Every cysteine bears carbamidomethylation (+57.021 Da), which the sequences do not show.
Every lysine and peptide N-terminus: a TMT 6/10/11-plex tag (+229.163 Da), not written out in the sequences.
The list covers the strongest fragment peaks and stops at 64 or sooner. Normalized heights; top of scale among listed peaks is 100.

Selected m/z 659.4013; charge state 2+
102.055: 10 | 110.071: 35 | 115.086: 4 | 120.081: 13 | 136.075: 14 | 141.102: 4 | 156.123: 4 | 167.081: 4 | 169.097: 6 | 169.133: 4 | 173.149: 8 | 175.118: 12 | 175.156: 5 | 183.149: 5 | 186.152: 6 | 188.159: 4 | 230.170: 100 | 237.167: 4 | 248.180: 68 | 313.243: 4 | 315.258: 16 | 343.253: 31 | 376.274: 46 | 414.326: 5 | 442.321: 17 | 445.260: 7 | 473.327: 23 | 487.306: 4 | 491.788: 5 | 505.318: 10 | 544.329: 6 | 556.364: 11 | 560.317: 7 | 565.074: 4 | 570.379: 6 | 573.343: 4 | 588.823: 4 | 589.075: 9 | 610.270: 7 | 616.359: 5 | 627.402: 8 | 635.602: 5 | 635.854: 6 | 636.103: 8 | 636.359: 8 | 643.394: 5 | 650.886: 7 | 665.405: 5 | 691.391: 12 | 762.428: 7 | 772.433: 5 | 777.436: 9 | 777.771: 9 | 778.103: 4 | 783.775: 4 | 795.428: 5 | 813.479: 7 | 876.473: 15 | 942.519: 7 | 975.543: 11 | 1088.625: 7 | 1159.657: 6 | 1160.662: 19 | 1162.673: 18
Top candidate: LVNAWEK
Confidence: near certain
PTMs: only the fixed ones | Chemical formula: C56[13C]8H102N12[15N]2O15 | Calculated monoisotopic mass: 1316.7858 Da | Precursor error: +1.7 ppm | Backbone bonds with an ion: 6 of 6 | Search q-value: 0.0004 | Protein: Apolipoprotein A-II (apoa2, B3DFP9) | Location: 44-50 | Taxon: Danio rerio | Observed mass: 1316.788 Da | Order taken from the database: none
Marked peaks:
y1	376.27
y2	505.32
y3	691.39
y4	762.43
y5	876.47
y6	975.54
b1	343.25
b2	442.32
b3	556.36
b4	627.40
b5	813.48
b6	942.52
y2-H2O	487.31
a1	315.26
a2	414.33
parent-NH3++	650.89
E immonium	102.06
tag ion	230.17

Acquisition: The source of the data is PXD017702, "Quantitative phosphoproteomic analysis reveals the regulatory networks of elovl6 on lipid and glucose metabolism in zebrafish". Source species: Danio rerio. Conditions of this sample: material: liver; extract: IMAC phosphopeptide enrichment; tmt mix: wild type and elovl6 knockout livers. Peptides were produced with trypsin as the protease. Which instrument and fragmentation? Q Exactive Plus and HCD.